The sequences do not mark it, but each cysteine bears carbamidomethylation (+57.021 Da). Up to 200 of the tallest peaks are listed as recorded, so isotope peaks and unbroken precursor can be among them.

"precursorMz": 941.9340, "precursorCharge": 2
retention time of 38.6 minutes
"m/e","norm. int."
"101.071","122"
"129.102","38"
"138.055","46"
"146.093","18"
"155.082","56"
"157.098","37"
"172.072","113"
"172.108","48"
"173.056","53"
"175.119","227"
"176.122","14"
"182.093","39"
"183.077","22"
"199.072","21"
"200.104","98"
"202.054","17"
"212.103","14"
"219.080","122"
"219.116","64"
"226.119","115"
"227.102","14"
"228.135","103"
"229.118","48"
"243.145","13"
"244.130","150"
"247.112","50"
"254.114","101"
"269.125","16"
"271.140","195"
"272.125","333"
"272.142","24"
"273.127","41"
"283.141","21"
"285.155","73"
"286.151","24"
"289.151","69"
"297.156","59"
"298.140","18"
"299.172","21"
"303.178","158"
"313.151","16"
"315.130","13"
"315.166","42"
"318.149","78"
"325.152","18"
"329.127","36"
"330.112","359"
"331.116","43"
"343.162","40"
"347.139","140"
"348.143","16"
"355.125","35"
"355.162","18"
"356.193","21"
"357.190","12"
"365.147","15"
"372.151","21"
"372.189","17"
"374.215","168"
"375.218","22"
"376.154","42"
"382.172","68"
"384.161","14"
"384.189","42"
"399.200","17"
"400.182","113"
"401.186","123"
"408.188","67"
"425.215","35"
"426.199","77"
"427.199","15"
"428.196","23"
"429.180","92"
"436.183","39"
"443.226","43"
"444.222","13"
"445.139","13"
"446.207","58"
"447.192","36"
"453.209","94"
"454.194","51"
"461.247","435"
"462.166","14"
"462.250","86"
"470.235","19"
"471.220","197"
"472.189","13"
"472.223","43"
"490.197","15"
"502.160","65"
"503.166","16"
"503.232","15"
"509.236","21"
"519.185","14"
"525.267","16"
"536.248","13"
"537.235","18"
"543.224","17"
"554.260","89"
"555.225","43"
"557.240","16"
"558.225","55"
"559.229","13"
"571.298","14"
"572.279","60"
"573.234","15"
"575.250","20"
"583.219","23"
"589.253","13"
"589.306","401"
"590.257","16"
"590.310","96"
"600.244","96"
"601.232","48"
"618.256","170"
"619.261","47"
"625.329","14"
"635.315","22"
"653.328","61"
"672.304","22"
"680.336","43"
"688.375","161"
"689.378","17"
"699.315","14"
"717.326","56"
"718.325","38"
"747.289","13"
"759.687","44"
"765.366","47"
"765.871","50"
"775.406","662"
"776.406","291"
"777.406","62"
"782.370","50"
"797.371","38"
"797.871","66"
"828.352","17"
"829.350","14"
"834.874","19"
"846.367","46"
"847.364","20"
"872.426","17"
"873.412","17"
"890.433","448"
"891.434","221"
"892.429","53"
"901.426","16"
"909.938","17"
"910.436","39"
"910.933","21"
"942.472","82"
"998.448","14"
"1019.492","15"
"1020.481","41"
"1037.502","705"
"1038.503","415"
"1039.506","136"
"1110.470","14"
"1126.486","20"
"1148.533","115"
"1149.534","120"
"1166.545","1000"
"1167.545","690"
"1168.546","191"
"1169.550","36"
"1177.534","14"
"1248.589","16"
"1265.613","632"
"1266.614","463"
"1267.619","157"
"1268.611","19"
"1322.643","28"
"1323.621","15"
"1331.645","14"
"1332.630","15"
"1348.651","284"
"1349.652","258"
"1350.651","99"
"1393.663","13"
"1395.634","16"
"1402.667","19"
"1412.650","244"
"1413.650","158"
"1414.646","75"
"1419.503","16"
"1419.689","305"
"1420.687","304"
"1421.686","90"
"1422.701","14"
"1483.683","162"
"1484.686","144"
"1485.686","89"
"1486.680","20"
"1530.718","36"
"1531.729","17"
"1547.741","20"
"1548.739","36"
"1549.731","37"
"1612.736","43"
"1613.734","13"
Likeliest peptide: N[Deamidated]GVQAM[Oxidation]VEFDSVQSAQR - fairly high; NGVQ[Deamidated]AM[Oxidation]VEFDSVQSAQR - very low
Positional isomers that this scan does not fully resolve.
Modifications: deamidation on N1 and oxidation on M6
Formula: C77H123N23O30S
Theoretical neutral mass: 1881.8527 Da
Explained intensity: 82%
Bond coverage: 15 of 16
Residues the ladder does not order: N1-G2
Labelled peaks (top candidate): 101.071 -> immonium Q; 129.102 -> internal GV-CO; 157.098 -> internal GV; 172.108 -> internal QA-CO; 173.056 -> b2; 175.119 -> y1; 176.122 -> y1 isotope; 200.104 -> internal QA; 219.080 -> internal AM[Oxidation]; 219.116 -> internal M[Oxidation]V-CO; 228.135 -> internal VQ; 229.118 -> internal VE; 244.130 -> a3; 247.112 -> internal M[Oxidation]V; 254.114 -> b3-H2O; 272.125 -> b3; 273.127 -> b3 isotope; 285.155 -> internal GVQ; 286.151 -> y2-NH3; 297.156 -> internal SVQ-H2O; 299.172 -> internal VQA; 303.178 -> y2; 315.166 -> internal SVQ; 318.149 -> internal AM[Oxidation]V; 347.139 -> internal QAM[Oxidation]; 348.143 -> internal QAM[Oxidation] isotope; 356.193 -> internal GVQA; 357.190 -> y3-NH3; 372.189 -> a4; 374.215 -> y3; 375.218 -> y3 isotope; 376.154 -> internal M[Oxidation]VE; 382.172 -> b4-H2O; 400.182 -> b4; 443.226 -> a5; 444.222 -> y4-NH3; 446.207 -> internal VQAM[Oxidation]; 447.192 -> internal AM[Oxidation]VE; 453.209 -> b5-H2O; 454.194 -> b5-NH3; 461.247 -> y4; 462.250 -> y4 isotope; 471.220 -> b5; 472.223 -> b5 isotope; 554.260 -> b6-CH4SO; 571.298 -> y5-H2O; 572.279 -> y5-NH3; 589.306 -> y5; 590.257 -> a6; 590.310 -> y5 isotope; 600.244 -> b6-H2O; 601.232 -> b6-NH3; 618.256 -> b6; 619.261 -> b6 isotope; 653.328 -> b7-CH4SO; 688.375 -> y6; 689.378 -> y6 isotope; 699.315 -> b7-H2O; 717.326 -> b7; 718.325 -> b7 isotope; 775.406 -> y7; 776.406 -> y7 isotope; 777.406 -> y7 2nd isotope; 782.370 -> b8-CH4SO; 797.371 -> y14-H2O++; 797.871 -> y14-H2O++ isotope; 828.352 -> b8-H2O; 829.350 -> b8-H2O isotope; 846.367 -> b8; 847.364 -> b8 isotope; 872.426 -> y8-H2O; 873.412 -> y8-NH3; 890.433 -> y8; 891.434 -> y8 isotope; 892.429 -> y8 2nd isotope; 909.938 -> parent-CH4SO++; 1019.492 -> y9-H2O; 1020.481 -> y9-NH3; 1037.502 -> y9; 1038.503 -> y9 isotope; 1039.506 -> y9 2nd isotope; 1148.533 -> y10-H2O; 1149.534 -> y10-H2O isotope; 1166.545 -> y10; 1167.545 -> y10 isotope; 1168.546 -> y10 2nd isotope; 1169.550 -> y10 3rd isotope; 1248.589 -> y11-NH3; 1265.613 -> y11; 1266.614 -> y11 isotope; 1267.619 -> y11 2nd isotope; 1268.611 -> y11 3rd isotope; 1348.651 -> y12-CH4SO; 1349.652 -> y12-CH4SO isotope; 1350.651 -> y12-CH4SO 2nd isotope; 1395.634 -> y12-NH3; 1412.650 -> y12; 1413.650 -> y12 isotope; 1414.646 -> y12 2nd isotope; 1419.689 -> y13-CH4SO; 1420.687 -> y13-CH4SO isotope; 1421.686 -> y13-CH4SO 2nd isotope; 1422.701 -> y13-CH4SO 3rd isotope; 1483.683 -> y13; 1484.686 -> y13 isotope; 1485.686 -> y13 2nd isotope; 1486.680 -> y13 3rd isotope; 1547.741 -> y14-CH4SO; 1548.739 -> y14-CH4SO isotope; 1549.731 -> y14-CH4SO 2nd isotope

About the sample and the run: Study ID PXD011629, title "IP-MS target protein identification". Experimental condition: material: SDS-PAGE gel band of immunoprecipitate; treatment: immunoprecipitation with monoclonal antibody; extract: antibody pull-down, in-gel digest. The digest was prepared with trypsin. Precursor fragmentation: HCD.